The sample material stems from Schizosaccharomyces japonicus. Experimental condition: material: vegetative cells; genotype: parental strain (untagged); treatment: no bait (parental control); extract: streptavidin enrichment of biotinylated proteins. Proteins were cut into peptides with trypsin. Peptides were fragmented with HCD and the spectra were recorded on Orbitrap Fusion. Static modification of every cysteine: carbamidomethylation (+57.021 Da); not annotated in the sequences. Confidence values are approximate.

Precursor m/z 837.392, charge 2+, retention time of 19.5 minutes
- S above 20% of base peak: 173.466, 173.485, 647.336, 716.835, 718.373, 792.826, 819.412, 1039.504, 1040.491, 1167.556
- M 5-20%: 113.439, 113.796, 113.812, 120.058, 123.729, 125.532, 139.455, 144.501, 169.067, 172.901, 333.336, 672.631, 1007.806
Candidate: YNTQQGYTAPSTQSK (high)
Elemental formula: C71H108N20O27; Theoretical neutral mass: 1672.7693 Da; Matched intensity: 36%; Bond coverage: 5 of 14; Protein: Fungal protein (wwm1, B6K367); Location: 86-100; Organism: Schizosaccharomyces japonicus; Measured neutral mass: 1672.769 Da
Peak identities:
647.336,y6
718.373,y7 +A
819.412,y8 +T
1039.504,y10 +GY
1167.556,y11 +Q